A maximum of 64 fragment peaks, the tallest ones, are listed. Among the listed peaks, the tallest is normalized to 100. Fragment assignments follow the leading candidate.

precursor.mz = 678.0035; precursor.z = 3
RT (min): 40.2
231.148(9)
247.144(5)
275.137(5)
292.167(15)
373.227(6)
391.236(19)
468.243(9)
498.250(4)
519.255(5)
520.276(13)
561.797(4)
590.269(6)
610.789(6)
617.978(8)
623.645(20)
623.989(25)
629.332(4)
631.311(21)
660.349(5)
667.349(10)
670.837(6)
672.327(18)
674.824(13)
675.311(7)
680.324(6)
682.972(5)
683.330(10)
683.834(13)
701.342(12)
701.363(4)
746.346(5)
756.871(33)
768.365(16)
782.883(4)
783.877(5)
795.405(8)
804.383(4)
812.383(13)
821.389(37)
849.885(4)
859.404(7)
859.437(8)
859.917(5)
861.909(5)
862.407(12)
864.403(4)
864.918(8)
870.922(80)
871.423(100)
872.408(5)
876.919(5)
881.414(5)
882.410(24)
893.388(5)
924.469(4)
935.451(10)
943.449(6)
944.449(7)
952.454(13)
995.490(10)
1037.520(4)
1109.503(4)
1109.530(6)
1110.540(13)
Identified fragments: 275.14 [b2-NH3] | 292.17 [b2] | 373.23 [b3-H2O] | 391.24 [b3] | 468.24 [y4] | 498.25 [y8^2] | 519.26 [b8^2] | 520.28 [b4] | 610.79 [y10-NH3^2] | 623.65 [y15^3] | 631.31 [y5] | 667.35 [b5] | 672.33 [precursor-NH3^3] | 674.82 [y11-NH3^2] | 683.33 [y11^2] | 683.83 [y11^2 13C] | 701.34 [b11^2] | 756.87 [y12^2] | 768.37 [y6] | 782.88 [b12^2] | 795.41 [b6] | 812.38 [y13-H2O^2] | 821.39 [y13^2] | 861.91 [y14-H2O^2] | 862.41 [y14-NH3^2] | 864.40 [b13^2] | 870.92 [y14^2] | 871.42 [y14^2 13C] | 882.41 [y7] | 943.45 [b15^2] | 995.49 [y8] | 1037.52 [b8] | 1109.53 [y9]
Peptide: YKVEFQQNLNHYYTGK 99%
Elemental formula: C94H134N24O27 | Calculated monoisotopic mass: 2030.9850 Da | Precursor error: +1.8 ppm | Matched intensity: 73% | Bond coverage: 14 of 15 | Measured neutral mass: 2030.989 Da | Residues the ladder does not order: T14-G15

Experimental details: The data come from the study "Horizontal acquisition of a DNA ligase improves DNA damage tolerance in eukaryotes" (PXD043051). The sample is from Adineta vaga. Sample conditions: material: whole animal soluble protein extract. Protease: trypsin. Acquisition instrument: timsTOF Pro.